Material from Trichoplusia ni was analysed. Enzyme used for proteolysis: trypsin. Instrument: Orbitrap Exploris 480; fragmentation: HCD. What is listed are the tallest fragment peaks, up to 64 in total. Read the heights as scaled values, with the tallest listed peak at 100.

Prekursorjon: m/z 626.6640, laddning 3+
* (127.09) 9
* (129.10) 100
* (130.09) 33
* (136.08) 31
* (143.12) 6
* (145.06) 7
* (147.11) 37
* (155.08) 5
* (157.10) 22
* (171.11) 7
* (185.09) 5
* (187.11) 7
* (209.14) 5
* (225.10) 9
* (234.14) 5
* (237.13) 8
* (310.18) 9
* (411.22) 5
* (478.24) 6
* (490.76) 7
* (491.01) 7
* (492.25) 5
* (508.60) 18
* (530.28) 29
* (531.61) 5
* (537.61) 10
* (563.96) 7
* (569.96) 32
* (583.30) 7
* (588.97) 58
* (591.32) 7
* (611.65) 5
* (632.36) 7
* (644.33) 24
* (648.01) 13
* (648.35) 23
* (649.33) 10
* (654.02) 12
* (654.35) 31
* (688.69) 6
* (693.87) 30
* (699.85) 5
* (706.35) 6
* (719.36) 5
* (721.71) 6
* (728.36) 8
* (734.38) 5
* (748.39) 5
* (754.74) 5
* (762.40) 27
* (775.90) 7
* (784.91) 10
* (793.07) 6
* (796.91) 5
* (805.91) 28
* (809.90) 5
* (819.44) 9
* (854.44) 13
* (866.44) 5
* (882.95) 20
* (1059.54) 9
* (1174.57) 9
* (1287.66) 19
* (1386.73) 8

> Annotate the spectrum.
147.11 [y1 +K]; 310.18 [y2 +Y]; 411.22 [y3 +T]; 1059.54 [y8]; 530.28 [y8++]; 1174.57 [y9 +D]; 1287.66 [y10 +L]; 644.33 [y10++]; 1386.73 [y11 +V]; 693.87 [y11++]; 762.40 [y12++ +H]; 805.91 [y13++ +S]; 537.61 [y13+++]; 854.44 [y14++ +P]; 569.96 [y14+++]; 882.95 [y15++ +G]; 588.97 [y15+++]; 171.11 [b2 +LG]; 492.25 [b5 +PSH]; 591.32 [b6 +V]; 819.44 [b8 +LD]; 734.38 [b13++]; 784.91 [b14++ +T]; 866.44 [b15++ +Y]; 129.10 [y1-H2O]; 130.09 [y1-NH3]; 796.91 [y13-H2O++]; 775.90 [b14-H2O++]; 143.12 [a2]; 127.09 [internal GP-CO]; 155.08 [internal GP]; 157.10 [internal PS-CO]; 185.09 [internal PS]; 209.14 [internal HV-CO]; 225.10 [internal SH]; 237.13 [internal HV]; 649.33 [internal PSHVLD]; 136.08 [Y immonium]

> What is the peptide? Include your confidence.
LGPSHVLDYLRSETYK
Match probability: 99%